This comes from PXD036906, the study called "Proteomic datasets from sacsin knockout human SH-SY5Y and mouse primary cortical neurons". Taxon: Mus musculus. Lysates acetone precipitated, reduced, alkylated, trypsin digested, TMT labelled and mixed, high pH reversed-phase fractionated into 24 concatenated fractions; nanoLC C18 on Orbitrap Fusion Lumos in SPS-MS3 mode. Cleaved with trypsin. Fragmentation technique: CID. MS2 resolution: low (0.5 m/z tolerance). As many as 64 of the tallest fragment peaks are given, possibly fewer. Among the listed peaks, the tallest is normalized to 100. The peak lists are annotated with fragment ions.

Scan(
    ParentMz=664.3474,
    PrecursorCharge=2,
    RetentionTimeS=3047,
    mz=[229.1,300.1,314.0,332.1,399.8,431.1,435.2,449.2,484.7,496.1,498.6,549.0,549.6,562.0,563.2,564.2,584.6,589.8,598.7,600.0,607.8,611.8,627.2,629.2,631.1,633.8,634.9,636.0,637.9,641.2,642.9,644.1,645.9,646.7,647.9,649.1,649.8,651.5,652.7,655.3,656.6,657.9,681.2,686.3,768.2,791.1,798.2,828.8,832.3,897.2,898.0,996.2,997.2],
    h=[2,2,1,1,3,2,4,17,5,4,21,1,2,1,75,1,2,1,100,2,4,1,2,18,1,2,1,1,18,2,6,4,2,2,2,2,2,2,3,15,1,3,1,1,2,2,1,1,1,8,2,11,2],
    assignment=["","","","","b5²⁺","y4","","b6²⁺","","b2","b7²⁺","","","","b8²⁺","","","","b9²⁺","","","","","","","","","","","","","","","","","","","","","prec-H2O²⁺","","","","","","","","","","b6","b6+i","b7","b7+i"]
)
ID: [TMT6plex]-EHMGNVVEAL
Confidence: secure, 99%
Chemical formula: C54[13C]4H95N14[15N]O18S; Monoisotopic mass: 1326.6805 Da; Matched intensity: 69%; Species: Mus musculus; Order not fixed by the main ion series: E1-H2, M3-N5